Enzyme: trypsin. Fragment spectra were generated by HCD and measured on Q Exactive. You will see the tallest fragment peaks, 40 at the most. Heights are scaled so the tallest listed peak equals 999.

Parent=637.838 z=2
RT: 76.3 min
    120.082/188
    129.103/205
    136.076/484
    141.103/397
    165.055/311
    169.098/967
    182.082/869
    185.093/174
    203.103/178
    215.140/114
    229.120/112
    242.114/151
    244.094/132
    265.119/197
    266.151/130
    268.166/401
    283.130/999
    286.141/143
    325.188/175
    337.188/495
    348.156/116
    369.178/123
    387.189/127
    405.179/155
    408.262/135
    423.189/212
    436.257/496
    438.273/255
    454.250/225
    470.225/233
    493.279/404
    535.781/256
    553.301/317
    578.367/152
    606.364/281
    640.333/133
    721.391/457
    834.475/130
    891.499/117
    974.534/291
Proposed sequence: PAPAVGIDLGTTY (99%)
Modifications: none; Theoretical neutral mass: 1273.6554 Da; Explained intensity: 80%; Backbone bonds with an ion: 11 of 12; Observed mass: 1273.661 Da; Termini: one end was not made by the enzyme; Order taken from the database: P1-A2
Assigned peaks: y1 182.082, y2 283.130, b2 169.098, b3 266.151, b4 337.188, b5 436.257, b6 493.279, b7 606.364, b8 721.391, b9 834.475, b10 891.499, y2-H2O 265.119, y4-H2O 423.189, b11-H2O 974.534, a2 141.103, a5 408.262, a7 578.367, TT-H2O internal 185.093, TT internal 203.103, ID internal 229.120, PAV internal 268.166, GID internal 286.141, PAVG internal 325.188, DLGT internal 387.189, PAVGI internal 438.273, PAVGID internal 553.301, imm. Y 136.076